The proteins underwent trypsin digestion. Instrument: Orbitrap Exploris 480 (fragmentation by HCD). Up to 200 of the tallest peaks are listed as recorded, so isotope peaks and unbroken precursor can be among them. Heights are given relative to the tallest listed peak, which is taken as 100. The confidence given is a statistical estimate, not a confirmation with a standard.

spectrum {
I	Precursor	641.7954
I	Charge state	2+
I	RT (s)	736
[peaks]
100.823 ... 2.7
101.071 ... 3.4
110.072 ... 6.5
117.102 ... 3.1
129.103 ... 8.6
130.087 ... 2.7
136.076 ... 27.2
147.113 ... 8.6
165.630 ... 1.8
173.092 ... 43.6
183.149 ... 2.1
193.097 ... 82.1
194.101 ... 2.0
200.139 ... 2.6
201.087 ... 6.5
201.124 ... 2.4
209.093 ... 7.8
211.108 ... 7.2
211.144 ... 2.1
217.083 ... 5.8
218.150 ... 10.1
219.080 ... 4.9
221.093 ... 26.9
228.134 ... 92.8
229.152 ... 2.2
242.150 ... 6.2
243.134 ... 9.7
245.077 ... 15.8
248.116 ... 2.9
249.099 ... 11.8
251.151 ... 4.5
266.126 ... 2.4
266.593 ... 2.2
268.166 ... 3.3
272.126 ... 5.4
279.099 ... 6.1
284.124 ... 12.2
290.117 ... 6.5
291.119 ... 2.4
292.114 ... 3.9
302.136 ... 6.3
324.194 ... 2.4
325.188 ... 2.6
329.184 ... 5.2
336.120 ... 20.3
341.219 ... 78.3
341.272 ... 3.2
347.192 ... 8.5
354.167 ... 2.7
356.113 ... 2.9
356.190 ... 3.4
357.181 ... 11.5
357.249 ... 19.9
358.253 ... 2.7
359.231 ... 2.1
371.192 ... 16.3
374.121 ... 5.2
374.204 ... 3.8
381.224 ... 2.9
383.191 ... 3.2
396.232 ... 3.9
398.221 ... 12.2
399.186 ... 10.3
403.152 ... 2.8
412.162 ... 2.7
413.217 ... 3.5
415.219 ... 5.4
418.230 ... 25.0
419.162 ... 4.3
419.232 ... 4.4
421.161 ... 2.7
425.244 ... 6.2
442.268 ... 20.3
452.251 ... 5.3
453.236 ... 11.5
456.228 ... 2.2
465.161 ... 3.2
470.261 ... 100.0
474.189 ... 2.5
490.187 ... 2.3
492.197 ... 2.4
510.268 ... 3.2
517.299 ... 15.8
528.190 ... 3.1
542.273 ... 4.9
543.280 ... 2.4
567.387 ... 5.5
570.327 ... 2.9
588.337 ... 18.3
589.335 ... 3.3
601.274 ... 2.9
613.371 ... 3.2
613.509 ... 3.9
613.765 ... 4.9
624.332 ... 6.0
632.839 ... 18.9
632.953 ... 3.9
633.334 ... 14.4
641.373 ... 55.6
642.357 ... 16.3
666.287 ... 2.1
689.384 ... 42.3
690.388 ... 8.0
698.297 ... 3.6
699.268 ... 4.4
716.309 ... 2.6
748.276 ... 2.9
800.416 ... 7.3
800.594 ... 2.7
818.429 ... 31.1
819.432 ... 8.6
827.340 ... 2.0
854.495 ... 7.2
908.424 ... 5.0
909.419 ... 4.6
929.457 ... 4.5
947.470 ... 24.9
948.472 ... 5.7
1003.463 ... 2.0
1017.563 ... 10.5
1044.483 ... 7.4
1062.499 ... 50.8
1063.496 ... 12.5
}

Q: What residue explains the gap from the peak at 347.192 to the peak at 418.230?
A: The two peaks differ by 71.038; this matches alanine (A), residue mass 71.037.

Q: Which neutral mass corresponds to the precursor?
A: Computed: 1281.576 Da. Method: (m/z − 1.00728) × 2.

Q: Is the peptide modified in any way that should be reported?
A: The answer is no.

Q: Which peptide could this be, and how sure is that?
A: GYDEETAVAEAK
Confidence: 99%
Next best: none close

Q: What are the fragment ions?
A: 147.113 is y1 +K, 218.150 is y2 +A, 347.192 is y3 +E, 418.230 is y4 +A, 517.299 is y5 +V, 588.337 is y6 +A, 689.384 is y7 +T, 818.429 is y8 +E, 947.470 is y9 +E, 1062.499 is y10 +D, 221.093 is b2 +GY, 336.120 is b3 +D, 465.161 is b4 +E, 129.103 is y1-H2O, 130.087 is y1-NH3, 200.139 is y2-H2O, 201.124 is y2-NH3, 329.184 is y3-H2O, 570.327 is y6-H2O, 800.416 is y8-H2O, 929.457 is y9-H2O, 1044.483 is y10-H2O, 748.276 is b7-H2O, 193.097 is a2, 242.150 is AVA internal, 272.126 is AEA internal, 284.124 is ETA-H2O internal, 302.136 is ETA internal, 371.192 is AVAE internal, 374.121 is DEE internal, 136.076 is immonium Y, 194.101 is a2 13C, 419.232 is y4 13C, 589.335 is y6 13C, 690.388 is y7 13C, 819.432 is y8 13C, 948.472 is y9 13C, 1063.496 is y10 13C

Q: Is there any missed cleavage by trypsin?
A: Missed cleavages: none.

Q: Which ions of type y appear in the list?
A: y1, y2, y3, y4, y5, y6, y7, y8, y9 and y10.

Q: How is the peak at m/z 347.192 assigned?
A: The m/z 347.192 peak is y3, meaning the last 3 residues (EAK), charge 1+.

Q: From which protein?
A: Glutamate synthase (NADPH/NADH) small chain (SAMN02745218_01905, A0A1M5AHX4, Desulfofundulus australicus), residues 32 to 43 (shared; other genes: 1).